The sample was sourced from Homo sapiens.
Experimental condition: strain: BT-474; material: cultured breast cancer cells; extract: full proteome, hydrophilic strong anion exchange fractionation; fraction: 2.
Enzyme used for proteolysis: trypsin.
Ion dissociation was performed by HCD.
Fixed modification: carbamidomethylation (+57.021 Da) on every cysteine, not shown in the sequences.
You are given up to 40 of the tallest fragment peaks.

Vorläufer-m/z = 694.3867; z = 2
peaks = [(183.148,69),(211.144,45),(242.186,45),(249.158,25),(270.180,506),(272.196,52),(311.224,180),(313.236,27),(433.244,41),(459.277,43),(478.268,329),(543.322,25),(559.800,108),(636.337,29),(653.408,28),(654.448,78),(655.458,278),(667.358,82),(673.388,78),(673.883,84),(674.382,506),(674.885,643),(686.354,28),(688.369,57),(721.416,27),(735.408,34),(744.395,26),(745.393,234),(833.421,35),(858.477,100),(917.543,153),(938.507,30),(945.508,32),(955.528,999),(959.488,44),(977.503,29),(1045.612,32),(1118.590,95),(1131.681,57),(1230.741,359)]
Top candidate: [Carbamyl]-LLYPLGGQTNLR
Probability: 90%
Molecular formula: C62H102N18O18 | Monoisotopic mass: 1386.7619 Da | Precursor mass error: -2.2 ppm | Share of listed intensity explained: 47% | Backbone bonds with an ion: 5 of 11 | Source protein: Nucleoporin NUP188 (NUP188, Q5SRE5) | Species: Homo sapiens | Neutral mass: 1386.759 Da
Ion assignments: y9 955.53, b2 270.18, y9 2+ 478.27, y7 745.39, y10 2+ 559.80, y8 858.48, y10 1118.59, int. PL-CO 183.15, y6 688.37, int. PL 211.14, a2 242.19, b3 433.24, y9-NH3 938.51